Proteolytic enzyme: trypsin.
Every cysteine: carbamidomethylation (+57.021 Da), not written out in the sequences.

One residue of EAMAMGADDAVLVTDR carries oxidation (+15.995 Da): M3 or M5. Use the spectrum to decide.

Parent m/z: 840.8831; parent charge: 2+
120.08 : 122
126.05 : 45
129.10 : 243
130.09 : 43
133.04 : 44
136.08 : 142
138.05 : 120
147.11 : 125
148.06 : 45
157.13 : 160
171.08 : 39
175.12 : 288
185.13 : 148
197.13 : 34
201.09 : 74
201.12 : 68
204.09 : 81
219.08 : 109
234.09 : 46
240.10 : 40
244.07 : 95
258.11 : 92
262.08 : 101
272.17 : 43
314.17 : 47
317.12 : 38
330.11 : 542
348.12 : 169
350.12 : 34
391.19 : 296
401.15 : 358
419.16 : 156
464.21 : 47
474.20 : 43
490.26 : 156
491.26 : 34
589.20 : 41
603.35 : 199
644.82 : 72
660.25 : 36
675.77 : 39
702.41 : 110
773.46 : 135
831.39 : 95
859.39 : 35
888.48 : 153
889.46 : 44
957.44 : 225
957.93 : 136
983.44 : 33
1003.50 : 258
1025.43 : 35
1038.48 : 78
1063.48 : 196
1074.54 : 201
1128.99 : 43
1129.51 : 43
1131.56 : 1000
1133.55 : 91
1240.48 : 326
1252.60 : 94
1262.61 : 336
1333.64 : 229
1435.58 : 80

Putting the modification on M3 matches b3 at 348.12, y12 at 1262.61 and y13 at 1333.64; putting it on M5 does not. The modification lies on M3, hence EAM[Oxidation]AMGADDAVLVTDR.

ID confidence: 0.99
Marked peaks: y11 (1131.56), b3-H2O (330.11), b4-H2O (401.15), y12 (1262.61), y3 (391.19), y1 (175.12), y9 (1003.50), y13 (1333.64), y10 (1074.54), y5 (603.35), b3 (348.12), y4 (490.26), b4 (419.16), y8 (888.48), y7 (773.46), y6 (702.41), int AM[Oxidation] (219.08), b2 (201.09), int VT (201.12), b7-H2O (660.25), int M[Oxidation]AM (350.12)